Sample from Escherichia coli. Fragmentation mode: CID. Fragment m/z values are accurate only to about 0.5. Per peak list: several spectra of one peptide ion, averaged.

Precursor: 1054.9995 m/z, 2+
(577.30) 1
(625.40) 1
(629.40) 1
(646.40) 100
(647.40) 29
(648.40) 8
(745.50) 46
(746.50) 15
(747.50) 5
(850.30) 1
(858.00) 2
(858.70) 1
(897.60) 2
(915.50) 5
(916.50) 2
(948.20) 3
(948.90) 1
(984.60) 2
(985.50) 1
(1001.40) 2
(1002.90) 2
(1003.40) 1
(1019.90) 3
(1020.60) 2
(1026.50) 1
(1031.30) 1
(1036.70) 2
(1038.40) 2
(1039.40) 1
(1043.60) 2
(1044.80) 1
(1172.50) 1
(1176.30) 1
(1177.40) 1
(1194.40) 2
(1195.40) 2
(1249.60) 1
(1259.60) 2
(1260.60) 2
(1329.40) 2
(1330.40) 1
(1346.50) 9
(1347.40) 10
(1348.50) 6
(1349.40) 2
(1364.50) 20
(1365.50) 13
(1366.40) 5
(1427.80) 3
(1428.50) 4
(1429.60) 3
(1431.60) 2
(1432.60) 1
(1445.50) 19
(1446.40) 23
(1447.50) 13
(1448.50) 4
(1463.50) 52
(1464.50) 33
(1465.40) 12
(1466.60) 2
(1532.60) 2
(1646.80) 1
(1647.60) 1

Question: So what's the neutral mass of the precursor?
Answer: Using (m/z − 1.00728) × 2, the mass is 2107.984 Da.

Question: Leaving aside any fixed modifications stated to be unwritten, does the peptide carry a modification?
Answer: Yes, this peptide has carbamidomethylation on C16.

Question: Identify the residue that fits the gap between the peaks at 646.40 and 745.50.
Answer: A gap of 99.10 fits valine (V), residue mass 99.07.

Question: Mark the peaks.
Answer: 646.40 (y5), 745.50 (y6 +V), 915.50 (y8 +GI), 1431.60 (y13), 948.20 (y17++), 1194.40 (b11), 1364.50 (b13 +GI), 1463.50 (b14 +V), 1346.50 (b13-H2O), 1347.40 (b13-NH3), 1445.50 (b14-H2O), 1038.40 (a10), 647.40 (y5 isotope), 746.50 (y6 isotope), 916.50 (y8 isotope), 1195.40 (b11 isotope), 1348.50 (b13-NH3 isotope), 1365.50 (b13 isotope), 1432.60 (y13 isotope), 1464.50 (b14 isotope)

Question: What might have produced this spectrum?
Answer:
  DVTFNTGDSEQGIVPC(+57.02)LTR [0.99]

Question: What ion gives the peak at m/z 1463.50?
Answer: The peak at m/z 1463.50 comes from b14, that is, the first 14 residues (DVTFNTGDSEQGIV), charge 1+.

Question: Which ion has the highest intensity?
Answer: At m/z 646.40 the ion is y5, which denotes the last 5 residues (PCLTR), charge 1+.

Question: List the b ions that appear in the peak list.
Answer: b11, b13 and b14.

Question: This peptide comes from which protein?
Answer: Outer membrane usher protein FimD (fimD, P30130), residues 93 to 111.